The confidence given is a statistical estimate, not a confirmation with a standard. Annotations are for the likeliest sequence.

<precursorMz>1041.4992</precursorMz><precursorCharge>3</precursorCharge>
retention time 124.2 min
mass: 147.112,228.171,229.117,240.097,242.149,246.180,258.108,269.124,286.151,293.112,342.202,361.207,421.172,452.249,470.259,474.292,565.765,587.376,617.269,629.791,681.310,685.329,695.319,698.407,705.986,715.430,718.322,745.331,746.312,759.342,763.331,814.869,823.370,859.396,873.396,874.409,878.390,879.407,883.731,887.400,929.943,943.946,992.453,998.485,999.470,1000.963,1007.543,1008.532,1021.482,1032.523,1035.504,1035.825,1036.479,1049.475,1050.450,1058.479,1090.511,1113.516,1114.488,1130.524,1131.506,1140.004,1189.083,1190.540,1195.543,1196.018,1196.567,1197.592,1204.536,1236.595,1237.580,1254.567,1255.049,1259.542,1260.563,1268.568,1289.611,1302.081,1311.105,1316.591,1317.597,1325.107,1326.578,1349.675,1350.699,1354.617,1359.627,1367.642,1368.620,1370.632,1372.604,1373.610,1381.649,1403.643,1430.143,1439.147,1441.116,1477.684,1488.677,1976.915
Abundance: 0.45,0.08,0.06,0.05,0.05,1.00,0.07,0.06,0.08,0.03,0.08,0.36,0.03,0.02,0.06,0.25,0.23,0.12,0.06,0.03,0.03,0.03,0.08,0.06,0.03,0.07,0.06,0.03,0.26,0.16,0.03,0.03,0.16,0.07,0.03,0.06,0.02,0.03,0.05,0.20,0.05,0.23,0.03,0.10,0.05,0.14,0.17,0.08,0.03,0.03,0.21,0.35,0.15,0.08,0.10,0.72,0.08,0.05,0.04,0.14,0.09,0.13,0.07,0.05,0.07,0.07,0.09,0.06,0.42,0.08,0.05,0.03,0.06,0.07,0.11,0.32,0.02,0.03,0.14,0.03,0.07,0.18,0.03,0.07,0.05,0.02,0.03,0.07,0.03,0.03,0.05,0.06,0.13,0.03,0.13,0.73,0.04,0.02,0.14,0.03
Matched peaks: 147.112 is y1, 228.171 is y2-H2O, 229.117 is int LD, 240.097 is int EQ-H2O, 242.149 is int QL, 246.180 is y2, 258.108 is int EQ, 269.124 is b2-NH3, 286.151 is b2, 293.112 is int YE, 342.202 is int LLD, 361.207 is y3, 421.172 is int YEQ, 470.259 is int QLLD, 474.292 is y4, 565.765 is b9++, 587.376 is y5, 617.269 is b5, 629.791 is b10++, 695.319 is b11++, 698.407 is y6-NH3, 715.430 is y6, 718.322 is a6, 746.312 is b6, 759.342 is b12++, 814.869 is b13-NH3++, 823.370 is b13++, 859.396 is b7, 878.390 is b14-H2O++, 887.400 is b14++, 943.946 is b15++, 992.453 is b16-NH3++, 998.485 is b8-NH3, 1000.963 is b16++, 1007.543 is y8, 1035.504 is precursor-H2O+++, 1035.825 is precursor-NH3+++, 1049.475 is b17-H2O++, 1058.479 is b17++, 1130.524 is b9, 1131.506 is b18-NH3++, 1140.004 is b18++, 1189.083 is y19++, 1195.543 is b19-H2O++, 1196.018 is b19-NH3++, 1204.536 is b19++, 1236.595 is y10, 1259.542 is b20-H2O++, 1268.568 is b20++, 1316.591 is b21-NH3++, 1325.107 is b21++, 1349.675 is y11, 1372.604 is b11-NH3, 1373.610 is b11-NH3 isotope, 1381.649 is b22++, 1430.143 is b23-H2O++, 1439.147 is b23++, 1488.677 is b24++
ID: EREMAEIRDQMQQQLNDYEQLLDVK - very high
Precursor mass error: -1.6 ppm | Share of listed intensity explained: 82% | Backbone bonds with an ion: 20 of 24 | Protein match: Lamin-B1 (LMNB1, P20700) | Protein positions: 343-367 | Protein's organism: Homo sapiens

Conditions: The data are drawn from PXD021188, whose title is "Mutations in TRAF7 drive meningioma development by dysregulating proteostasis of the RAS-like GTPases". organism=Homo sapiens. Recorded for this sample: material: primary meningeal cells; extract: tryptic digest, total proteome. Peptides were produced with trypsin as the protease. The mass spectrometer used for acquisition was Q Exactive HF.